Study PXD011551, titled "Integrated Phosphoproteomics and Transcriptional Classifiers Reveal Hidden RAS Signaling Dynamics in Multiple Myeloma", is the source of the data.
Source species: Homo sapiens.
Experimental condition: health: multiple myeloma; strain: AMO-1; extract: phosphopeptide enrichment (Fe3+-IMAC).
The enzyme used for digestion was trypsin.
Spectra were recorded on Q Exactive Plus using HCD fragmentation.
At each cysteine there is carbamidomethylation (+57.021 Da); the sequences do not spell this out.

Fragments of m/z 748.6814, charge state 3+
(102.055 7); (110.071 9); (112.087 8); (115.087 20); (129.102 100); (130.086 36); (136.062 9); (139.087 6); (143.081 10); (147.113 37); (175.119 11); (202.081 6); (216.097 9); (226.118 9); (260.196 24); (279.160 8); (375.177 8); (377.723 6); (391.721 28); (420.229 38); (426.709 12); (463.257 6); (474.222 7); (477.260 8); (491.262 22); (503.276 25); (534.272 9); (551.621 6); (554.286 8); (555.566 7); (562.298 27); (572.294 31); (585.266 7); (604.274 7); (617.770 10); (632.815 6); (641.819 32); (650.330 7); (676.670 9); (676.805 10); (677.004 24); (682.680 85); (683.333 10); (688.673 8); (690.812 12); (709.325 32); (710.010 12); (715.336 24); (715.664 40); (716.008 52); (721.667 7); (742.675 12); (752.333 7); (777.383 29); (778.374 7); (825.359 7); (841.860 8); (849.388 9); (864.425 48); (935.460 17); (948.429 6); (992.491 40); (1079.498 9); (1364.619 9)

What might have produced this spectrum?
SMRKS[Phospho]PLGGGGGSGASSQAACLK
Certainty: 99%

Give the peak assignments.
immonium R-NH3 (112.087) | AA-CO internal (115.087) | y1-H2O (129.102) | y1-NH3 (130.086) | AA internal (143.081) | y1 (147.113) | GGS internal (202.081) | SQ internal (216.097) | y2 (260.196) | b3 (375.177) | b7-H3PO4²⁺ (391.721) | y3 (420.229) | b10-H3PO4²⁺ (477.260) | y4 (491.262) | b4 (503.276) | b12-H3PO4²⁺ (534.272) | y5 (562.298) | b5-H3PO4 (572.294) | b13-H2O²⁺ (617.770) | b15-H3PO4²⁺ (641.819) | b15²⁺ (690.812) | precursor-H3PO4³⁺ (716.008) | precursor-H2O³⁺ (742.675) | y7 (777.383) | b18²⁺ (841.860) | y8 (864.425) | y9 (935.460) | y10 (992.491) | y11 (1079.498) | y16 (1364.619)